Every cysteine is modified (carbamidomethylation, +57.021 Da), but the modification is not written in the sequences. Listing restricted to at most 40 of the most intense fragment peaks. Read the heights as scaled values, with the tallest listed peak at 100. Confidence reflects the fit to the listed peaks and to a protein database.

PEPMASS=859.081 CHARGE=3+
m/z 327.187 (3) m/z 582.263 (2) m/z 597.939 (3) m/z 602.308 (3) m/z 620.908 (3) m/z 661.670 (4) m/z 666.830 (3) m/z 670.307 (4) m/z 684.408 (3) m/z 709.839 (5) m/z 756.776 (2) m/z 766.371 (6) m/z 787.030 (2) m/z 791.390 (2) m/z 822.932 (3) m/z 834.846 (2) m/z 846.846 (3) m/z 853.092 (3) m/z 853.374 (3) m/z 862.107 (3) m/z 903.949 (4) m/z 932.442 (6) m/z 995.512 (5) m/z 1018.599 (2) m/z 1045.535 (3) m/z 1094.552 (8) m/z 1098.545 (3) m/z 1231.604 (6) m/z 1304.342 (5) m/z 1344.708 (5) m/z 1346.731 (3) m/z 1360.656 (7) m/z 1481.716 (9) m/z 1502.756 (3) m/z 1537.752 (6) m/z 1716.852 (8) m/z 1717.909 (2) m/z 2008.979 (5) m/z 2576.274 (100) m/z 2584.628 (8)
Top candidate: [Gln->pyro-Glu]-QRGQETQALVHEGIIYVTGSYSR
Probability correct: 0.90
Calculated monoisotopic mass: 2574.2827 Da
Intensity explained: 22%
Bonds covered: 8 of 22
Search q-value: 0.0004
Neutral mass: 2574.221 Da
Fragment annotation:
- y6+, 670.307
- y8+, 932.442
- y9+, 1045.535
- y13+, 1481.716
- b5+, 582.263
- b10+, 1094.552
- b11+, 1231.604
- b12+, 1360.656
- b16++, 903.949
- b18-NH3++, 995.512
- parent-H2O+++, 853.092

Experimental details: For digestion, trypsin was used. What were the spectra measured on? timsTOF Pro.